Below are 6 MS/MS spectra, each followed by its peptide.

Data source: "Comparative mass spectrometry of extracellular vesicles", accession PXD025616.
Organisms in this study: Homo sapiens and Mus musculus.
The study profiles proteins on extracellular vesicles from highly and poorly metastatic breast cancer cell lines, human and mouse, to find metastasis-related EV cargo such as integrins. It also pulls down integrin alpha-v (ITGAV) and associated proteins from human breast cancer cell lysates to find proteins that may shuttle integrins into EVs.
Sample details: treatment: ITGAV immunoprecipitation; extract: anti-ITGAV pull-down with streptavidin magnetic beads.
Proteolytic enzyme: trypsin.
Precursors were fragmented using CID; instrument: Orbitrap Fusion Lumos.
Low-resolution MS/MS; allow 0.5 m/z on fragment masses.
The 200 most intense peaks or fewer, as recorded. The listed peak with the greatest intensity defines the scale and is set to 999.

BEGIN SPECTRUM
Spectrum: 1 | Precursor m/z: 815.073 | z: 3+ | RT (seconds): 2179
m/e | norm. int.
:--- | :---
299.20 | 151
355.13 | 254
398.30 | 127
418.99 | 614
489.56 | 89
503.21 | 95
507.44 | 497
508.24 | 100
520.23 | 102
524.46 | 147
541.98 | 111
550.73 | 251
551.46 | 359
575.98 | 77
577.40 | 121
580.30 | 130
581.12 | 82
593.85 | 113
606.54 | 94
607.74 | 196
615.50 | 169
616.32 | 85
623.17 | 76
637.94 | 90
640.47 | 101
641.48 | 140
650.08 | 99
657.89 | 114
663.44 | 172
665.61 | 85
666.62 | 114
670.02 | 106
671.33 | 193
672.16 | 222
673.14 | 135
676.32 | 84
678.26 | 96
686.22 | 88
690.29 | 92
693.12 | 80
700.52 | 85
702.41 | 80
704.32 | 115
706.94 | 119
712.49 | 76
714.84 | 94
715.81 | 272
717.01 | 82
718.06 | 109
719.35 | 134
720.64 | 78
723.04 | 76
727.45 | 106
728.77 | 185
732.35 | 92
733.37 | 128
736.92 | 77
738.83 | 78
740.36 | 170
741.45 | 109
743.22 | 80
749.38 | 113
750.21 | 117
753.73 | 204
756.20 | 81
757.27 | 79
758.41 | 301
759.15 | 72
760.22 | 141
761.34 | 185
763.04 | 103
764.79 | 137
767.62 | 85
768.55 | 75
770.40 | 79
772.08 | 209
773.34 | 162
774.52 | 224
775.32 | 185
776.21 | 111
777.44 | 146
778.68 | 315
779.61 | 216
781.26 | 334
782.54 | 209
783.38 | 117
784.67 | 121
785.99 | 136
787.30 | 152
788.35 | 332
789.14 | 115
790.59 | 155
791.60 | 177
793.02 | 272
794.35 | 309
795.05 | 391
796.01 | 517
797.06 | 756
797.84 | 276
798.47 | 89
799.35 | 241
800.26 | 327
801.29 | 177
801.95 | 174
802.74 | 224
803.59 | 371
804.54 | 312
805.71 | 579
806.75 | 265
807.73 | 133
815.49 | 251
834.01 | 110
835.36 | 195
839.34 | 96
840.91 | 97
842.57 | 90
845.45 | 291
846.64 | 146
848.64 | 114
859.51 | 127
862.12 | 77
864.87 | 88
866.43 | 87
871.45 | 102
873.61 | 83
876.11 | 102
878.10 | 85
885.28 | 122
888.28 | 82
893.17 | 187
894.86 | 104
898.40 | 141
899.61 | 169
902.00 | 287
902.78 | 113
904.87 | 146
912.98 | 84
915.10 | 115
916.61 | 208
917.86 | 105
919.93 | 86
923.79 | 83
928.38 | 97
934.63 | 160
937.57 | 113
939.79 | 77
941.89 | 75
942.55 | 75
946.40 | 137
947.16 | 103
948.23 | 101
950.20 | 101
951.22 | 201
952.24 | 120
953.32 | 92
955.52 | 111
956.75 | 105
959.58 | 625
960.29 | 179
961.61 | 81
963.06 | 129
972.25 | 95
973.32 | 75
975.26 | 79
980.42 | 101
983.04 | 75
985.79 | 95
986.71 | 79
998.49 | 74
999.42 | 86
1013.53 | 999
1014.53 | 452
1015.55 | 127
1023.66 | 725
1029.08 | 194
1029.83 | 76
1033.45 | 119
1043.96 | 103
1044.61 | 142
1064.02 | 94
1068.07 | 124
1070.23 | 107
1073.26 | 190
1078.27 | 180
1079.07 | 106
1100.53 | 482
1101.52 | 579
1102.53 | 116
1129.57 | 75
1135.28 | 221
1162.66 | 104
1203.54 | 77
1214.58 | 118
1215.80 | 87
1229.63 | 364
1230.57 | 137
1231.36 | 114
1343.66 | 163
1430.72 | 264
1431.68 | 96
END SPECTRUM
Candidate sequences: {"ANLVKN[Deamidated]GC[Carbamidomethyl]GGEIESPASSFHVLR": "98%"}
Chemical formula: C104H167N31O35S
Protein's organism: Homo sapiens
Ions assigned:
y9	1013.53
y19^2+	1023.66
y18^2+	959.58
b11	1101.52
y9^2+	507.44
y10	1100.53
y9 M+1	1014.53
y11	1229.63
b11^2+	551.46
b16^2+	800.26
y6	758.41
y7	845.45
y17^2+	902.00
b14^2+ or y20^3+	715.81
b14	1430.72
b22^2+	1135.28
b12^2+	607.74
b20^2+	1029.08
y5	671.33
y20^2+	1073.26
y6-H2O	740.36
y11^2+	615.50
b13	1343.66
b3	299.20
y7 M+1	846.64
b9-NH3 or y8-H2O	898.40
y11 M+1	1230.57
b4	398.30
b12	1214.58
b11 M+1	1102.53
b14 M+1	1431.68
y16^2+	873.61
y21^2+	1129.57

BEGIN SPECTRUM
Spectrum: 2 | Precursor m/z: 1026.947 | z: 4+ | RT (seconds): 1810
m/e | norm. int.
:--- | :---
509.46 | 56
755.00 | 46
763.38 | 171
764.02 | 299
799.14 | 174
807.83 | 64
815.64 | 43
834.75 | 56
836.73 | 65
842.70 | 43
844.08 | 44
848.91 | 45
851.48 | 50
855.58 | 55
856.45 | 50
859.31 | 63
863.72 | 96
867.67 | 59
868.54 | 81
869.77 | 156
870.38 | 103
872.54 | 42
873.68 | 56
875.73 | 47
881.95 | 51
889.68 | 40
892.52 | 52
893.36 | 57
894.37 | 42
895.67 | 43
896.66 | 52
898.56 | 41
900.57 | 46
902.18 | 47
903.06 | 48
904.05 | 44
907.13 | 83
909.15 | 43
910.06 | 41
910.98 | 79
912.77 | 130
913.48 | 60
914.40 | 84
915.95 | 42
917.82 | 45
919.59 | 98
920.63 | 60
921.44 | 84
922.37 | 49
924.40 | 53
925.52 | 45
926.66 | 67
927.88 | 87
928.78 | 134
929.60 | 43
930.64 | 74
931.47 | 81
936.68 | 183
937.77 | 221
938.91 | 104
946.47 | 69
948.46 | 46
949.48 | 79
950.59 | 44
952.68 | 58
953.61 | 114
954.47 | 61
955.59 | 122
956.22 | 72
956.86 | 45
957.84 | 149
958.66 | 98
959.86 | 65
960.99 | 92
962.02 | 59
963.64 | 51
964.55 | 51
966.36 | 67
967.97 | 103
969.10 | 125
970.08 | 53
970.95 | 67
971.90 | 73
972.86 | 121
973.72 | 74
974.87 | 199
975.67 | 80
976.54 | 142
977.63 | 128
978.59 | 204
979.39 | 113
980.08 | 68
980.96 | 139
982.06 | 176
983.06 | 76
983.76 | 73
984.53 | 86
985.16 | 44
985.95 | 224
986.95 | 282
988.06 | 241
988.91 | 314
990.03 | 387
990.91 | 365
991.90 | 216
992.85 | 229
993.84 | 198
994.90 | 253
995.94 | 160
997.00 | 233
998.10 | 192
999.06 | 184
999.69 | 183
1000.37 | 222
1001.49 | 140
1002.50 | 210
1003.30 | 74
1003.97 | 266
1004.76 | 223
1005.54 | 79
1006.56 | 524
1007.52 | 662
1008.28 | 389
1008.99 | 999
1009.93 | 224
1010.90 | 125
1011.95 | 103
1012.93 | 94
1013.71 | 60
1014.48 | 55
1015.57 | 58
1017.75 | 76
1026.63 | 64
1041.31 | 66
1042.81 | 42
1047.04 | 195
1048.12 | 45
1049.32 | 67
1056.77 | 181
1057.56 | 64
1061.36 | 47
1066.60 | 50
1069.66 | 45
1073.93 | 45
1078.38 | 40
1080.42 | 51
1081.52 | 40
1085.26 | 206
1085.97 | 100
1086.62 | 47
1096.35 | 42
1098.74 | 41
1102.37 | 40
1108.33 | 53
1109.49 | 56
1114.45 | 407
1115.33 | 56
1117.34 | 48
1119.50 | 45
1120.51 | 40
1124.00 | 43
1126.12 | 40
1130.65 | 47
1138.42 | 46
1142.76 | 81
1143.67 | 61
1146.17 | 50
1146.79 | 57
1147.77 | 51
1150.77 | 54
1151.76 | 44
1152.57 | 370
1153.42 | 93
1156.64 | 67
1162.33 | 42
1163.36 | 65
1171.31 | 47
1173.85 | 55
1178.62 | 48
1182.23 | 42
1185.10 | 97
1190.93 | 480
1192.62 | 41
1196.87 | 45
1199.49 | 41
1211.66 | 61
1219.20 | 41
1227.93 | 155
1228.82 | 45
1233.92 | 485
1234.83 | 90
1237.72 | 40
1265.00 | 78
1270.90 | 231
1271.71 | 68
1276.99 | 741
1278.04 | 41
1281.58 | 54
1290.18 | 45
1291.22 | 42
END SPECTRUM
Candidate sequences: {"YLEEDNSDESDAEGEHGDGAEEEAPPAGPRPGPEPAGLGR isolated at M+1": "99%"}
Chemical formula: C169H251N49O71
Protein's organism: Homo sapiens
Ions assigned:
y38^3+	1276.99
y37^3+	1233.92
y36^3+	1190.93
y23^2+ or y34^3+	1114.45
y35^3+	1152.57
b18^2+	997.00
y20^2+	992.85
y22^2+	1056.77
y24^2+	1142.76
b8	966.36

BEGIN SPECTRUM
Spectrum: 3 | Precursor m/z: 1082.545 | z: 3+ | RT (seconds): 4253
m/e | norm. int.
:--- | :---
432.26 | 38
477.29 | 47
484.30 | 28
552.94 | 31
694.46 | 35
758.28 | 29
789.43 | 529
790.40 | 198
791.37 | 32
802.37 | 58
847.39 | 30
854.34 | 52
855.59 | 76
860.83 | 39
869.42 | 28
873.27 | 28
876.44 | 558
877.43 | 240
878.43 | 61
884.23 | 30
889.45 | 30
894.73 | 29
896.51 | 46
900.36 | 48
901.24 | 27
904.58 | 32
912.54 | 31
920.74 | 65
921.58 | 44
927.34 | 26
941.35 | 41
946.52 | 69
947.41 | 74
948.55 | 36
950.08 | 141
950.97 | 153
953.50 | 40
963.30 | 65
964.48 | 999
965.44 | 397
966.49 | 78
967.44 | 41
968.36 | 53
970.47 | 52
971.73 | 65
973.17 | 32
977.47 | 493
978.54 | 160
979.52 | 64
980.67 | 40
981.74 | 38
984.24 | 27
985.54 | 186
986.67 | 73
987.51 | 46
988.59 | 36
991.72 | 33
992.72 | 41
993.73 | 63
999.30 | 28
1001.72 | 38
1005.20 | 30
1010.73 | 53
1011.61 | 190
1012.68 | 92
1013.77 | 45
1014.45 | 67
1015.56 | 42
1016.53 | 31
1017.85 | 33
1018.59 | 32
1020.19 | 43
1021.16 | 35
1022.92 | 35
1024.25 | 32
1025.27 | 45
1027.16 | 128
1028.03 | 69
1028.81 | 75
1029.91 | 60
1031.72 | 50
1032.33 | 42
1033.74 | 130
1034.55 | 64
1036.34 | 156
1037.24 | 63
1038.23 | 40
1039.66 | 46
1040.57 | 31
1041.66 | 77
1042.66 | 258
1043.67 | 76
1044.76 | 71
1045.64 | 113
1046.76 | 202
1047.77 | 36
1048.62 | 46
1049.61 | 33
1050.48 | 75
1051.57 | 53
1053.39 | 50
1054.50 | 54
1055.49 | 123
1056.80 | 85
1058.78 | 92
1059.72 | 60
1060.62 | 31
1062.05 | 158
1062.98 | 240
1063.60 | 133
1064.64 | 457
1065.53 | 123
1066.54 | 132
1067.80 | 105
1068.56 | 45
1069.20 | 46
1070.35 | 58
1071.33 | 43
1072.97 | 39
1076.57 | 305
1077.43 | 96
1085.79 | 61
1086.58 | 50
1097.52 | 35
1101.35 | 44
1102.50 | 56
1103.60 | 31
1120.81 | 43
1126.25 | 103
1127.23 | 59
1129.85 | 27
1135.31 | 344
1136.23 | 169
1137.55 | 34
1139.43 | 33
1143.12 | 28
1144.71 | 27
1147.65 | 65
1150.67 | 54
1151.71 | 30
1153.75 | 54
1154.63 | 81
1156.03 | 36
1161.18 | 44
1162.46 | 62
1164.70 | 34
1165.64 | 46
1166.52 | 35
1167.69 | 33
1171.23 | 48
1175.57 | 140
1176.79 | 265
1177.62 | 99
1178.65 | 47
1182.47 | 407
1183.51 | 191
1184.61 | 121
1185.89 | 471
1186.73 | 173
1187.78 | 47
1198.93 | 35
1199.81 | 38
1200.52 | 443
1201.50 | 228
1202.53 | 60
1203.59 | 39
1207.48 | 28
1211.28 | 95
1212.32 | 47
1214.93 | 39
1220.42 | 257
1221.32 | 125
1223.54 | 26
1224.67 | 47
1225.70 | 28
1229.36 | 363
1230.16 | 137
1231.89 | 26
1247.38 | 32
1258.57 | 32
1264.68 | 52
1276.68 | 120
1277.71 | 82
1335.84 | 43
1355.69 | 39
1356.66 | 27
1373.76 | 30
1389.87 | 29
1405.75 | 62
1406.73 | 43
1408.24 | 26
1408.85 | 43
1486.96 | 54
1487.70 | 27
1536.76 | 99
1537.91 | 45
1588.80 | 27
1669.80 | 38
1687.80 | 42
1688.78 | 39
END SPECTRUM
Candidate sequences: {"VAKGQPLC[Carbamidomethyl]VLSAMK[Biotin]METVVTSPMEGTVR": "90%"}
Chemical formula: C138H237N37O42S5
Protein's organism: Homo sapiens
Ions assigned:
y24^3+	964.48
y8	876.44
y7	789.43
y9	977.47
b20^2+	1185.89
b21^2+	1229.36
b19^2+	1135.31
y10	1076.57
b20-H2O^2+	1176.79
b21-H2O^2+	1220.42
y8 M+1	877.43
y7 M+1	790.40
y16^2+	1011.61
b16^2+	985.54
y9 M+1	978.54
b17^2+	1036.34
y11	1175.57
b10	1066.54
b17-H2O^2+	1027.16
y12 or y21^2+	1276.68
b19-H2O^2+	1126.25
y14	1536.76
y10 M+1	1077.43
y13	1405.75
b11	1153.75
b12	1224.67
y14 M+1	1537.91
y13 M+1	1406.73
b9	953.50
b13	1355.69
y4	432.26
b7	694.46
b5	484.30
b12 M+1	1225.70
b13 M+1	1356.66

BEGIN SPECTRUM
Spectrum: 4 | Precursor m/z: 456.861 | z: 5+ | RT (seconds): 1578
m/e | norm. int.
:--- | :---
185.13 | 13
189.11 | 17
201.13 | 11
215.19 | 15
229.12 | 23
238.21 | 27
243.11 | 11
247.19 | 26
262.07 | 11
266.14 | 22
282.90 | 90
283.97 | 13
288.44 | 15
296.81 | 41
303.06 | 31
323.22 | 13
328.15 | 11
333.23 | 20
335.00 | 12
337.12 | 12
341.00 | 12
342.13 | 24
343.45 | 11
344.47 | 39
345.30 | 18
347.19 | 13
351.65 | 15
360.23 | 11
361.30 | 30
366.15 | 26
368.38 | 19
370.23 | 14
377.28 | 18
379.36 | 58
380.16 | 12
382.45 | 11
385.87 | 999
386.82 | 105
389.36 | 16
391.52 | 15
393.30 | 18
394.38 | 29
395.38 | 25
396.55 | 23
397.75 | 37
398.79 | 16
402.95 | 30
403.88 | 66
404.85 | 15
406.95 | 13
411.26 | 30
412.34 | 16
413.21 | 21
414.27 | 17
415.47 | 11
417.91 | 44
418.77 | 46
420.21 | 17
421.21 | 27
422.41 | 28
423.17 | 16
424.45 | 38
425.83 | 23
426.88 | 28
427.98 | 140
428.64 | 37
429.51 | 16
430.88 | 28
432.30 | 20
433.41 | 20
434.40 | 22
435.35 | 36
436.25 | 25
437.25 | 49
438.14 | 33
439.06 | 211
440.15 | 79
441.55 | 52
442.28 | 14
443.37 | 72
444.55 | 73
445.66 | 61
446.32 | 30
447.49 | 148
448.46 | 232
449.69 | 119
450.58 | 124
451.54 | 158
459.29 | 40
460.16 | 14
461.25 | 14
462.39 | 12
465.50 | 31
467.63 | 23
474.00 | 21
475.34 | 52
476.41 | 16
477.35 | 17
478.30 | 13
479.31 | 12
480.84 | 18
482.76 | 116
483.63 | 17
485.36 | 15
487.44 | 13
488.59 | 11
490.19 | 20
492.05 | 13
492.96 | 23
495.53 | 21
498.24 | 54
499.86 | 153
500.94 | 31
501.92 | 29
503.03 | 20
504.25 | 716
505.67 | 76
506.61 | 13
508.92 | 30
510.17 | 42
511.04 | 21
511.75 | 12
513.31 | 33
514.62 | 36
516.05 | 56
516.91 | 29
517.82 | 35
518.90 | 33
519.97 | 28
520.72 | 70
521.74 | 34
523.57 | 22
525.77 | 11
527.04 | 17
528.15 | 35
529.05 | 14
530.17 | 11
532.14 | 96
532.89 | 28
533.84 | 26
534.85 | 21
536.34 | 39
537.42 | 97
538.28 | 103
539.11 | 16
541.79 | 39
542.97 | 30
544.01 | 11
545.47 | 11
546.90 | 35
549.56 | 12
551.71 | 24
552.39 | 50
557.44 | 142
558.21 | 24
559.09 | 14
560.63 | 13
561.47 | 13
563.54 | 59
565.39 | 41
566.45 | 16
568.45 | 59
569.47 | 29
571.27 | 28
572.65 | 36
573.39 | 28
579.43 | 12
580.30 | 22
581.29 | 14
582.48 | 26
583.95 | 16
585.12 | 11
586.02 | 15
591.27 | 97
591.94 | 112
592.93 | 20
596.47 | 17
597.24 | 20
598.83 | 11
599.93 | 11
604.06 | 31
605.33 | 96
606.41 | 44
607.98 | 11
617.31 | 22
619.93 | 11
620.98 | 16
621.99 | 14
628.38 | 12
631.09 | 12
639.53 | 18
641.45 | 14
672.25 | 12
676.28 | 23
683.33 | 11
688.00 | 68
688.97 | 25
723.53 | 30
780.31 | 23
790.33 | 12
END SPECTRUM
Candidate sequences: {"HQKVVEIAPAAHLDPQLRTR isolated at M+1": "99%"}
Chemical formula: C100H167N33O28
Protein's organism: Homo sapiens
Ions assigned:
y6^2+	385.87
b14^3+	504.25
y8^2+	499.86
b12^3+	427.98
y13^3+	482.76
b10^2+	537.42
b2	266.14
y3	432.30

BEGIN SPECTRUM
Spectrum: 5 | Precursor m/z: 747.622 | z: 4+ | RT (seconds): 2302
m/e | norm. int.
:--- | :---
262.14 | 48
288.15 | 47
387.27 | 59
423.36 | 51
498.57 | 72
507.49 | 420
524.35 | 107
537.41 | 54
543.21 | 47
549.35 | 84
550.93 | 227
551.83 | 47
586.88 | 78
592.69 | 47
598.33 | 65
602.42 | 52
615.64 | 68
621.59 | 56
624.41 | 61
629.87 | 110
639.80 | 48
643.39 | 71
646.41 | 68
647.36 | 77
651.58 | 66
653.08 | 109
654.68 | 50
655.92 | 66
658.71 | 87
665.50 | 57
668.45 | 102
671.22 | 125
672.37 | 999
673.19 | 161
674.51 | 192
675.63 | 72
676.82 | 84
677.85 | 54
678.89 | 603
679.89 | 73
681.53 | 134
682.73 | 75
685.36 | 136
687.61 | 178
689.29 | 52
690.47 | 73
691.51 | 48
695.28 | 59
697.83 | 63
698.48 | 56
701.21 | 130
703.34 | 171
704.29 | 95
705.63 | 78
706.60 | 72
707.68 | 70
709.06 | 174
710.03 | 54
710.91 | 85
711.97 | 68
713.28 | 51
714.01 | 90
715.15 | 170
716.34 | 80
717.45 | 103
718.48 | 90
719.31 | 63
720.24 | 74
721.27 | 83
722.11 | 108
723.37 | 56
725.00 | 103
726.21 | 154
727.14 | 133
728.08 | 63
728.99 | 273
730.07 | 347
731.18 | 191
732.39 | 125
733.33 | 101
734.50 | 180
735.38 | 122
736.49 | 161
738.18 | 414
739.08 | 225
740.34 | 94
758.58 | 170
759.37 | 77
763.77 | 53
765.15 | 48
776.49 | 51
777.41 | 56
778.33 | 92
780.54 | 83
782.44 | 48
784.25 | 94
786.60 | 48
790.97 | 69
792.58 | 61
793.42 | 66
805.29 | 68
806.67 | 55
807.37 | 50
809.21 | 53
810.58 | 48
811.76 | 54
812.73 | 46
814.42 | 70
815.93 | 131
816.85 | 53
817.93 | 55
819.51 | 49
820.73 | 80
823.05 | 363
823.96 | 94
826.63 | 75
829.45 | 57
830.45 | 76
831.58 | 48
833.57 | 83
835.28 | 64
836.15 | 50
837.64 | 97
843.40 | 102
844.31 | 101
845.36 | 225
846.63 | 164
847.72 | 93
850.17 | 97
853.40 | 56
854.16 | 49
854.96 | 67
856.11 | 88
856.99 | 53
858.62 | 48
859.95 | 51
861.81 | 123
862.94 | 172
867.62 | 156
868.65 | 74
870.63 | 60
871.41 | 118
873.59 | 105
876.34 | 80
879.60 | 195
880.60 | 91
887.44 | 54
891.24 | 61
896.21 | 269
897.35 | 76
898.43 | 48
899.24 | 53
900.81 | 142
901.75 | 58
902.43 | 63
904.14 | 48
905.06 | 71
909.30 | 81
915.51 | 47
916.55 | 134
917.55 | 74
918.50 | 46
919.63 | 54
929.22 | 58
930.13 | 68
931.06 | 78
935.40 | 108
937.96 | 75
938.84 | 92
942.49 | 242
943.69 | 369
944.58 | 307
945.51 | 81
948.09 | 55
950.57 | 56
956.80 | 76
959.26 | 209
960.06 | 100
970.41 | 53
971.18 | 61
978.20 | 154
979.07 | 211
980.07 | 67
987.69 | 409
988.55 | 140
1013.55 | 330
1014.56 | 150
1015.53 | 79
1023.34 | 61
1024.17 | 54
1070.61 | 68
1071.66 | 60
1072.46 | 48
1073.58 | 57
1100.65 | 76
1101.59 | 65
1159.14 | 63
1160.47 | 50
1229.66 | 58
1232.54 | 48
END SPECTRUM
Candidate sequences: {"C[Carbamidomethyl]DLRANLVKNGC[Carbamidomethyl]GGEIESPASSFHVLR isolated at M+1": "99%"}
Chemical formula: C125H204N40O41S2
Protein's organism: Homo sapiens
Ions assigned:
y9^2+	507.49
b18^2+	987.69
b17^2+	943.69
b15^2+	823.05
b13^2+	730.07
y9	1013.55
b8	942.49
y7	845.36
b16^2+	879.60
b14^2+ or y6	758.58
y13^2+	736.49
y9 M+1	1014.56
y8	916.55
y5	671.22
y4	524.35
y16^2+	873.59
b7	843.40
y6-H2O	740.34
y8 M+1	917.55
b9	1070.61
y3	387.27
y11	1229.66
y2	288.15

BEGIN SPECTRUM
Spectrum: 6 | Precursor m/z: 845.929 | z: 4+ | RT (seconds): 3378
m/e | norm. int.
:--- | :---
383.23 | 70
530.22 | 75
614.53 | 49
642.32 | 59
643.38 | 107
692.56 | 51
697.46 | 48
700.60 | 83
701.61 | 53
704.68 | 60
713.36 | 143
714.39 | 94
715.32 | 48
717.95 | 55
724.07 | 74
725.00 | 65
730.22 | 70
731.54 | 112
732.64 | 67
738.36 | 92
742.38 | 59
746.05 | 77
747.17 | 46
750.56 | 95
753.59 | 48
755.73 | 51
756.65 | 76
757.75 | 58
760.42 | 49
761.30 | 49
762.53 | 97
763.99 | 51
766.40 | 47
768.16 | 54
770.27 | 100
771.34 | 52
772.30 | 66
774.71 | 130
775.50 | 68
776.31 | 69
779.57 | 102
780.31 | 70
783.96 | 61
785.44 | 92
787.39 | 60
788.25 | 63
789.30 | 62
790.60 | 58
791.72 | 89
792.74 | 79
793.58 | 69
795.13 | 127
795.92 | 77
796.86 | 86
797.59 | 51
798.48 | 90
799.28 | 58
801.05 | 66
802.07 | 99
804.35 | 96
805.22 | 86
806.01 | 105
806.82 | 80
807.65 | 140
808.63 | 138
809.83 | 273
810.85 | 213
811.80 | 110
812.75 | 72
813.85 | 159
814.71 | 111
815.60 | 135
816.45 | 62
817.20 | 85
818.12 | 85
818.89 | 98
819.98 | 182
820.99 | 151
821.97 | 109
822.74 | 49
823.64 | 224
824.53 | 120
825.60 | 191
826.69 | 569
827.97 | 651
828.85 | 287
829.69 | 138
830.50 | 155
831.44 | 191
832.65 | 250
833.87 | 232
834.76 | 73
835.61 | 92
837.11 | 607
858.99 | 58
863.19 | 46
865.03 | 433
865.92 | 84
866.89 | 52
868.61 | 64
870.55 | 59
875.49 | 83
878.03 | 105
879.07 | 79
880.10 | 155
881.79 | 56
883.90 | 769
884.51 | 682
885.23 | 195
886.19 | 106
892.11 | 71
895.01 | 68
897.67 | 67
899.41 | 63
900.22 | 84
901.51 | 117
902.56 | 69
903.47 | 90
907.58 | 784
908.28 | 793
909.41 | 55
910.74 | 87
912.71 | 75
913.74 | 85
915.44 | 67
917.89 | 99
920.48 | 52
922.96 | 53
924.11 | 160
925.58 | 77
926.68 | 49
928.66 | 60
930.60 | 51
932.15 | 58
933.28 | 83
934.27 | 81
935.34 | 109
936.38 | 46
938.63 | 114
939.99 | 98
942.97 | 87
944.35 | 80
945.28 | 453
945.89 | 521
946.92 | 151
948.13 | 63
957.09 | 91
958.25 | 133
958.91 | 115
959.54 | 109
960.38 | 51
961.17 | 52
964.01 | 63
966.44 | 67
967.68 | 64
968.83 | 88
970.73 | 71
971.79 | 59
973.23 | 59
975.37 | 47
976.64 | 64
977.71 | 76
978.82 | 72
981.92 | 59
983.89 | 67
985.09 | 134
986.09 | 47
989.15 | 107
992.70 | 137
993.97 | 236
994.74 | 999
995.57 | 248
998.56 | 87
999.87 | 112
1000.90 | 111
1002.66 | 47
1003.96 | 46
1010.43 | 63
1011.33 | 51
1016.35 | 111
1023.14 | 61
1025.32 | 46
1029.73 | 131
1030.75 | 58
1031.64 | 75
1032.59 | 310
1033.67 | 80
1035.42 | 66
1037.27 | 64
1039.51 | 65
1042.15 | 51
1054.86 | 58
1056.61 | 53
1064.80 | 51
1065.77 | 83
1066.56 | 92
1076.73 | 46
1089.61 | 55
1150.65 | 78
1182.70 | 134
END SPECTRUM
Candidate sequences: {"QGTIFLAGPPLVKAATGEEVSAEDLGGADLHC[Carbamidomethyl]R isolated at M+1": "98%"}
Chemical formula: C146H235N41O49S
Ions assigned:
y17^2+	908.28
y26^3+	883.90
y7	827.97
y28^3+	945.28
y25^3+	865.03
y7 M+1	828.85
y19^2+	993.97
y8 or b9	885.23
y18^2+	958.25
b8-H2O	770.27
b8	788.25
b8-H2O M+1	771.34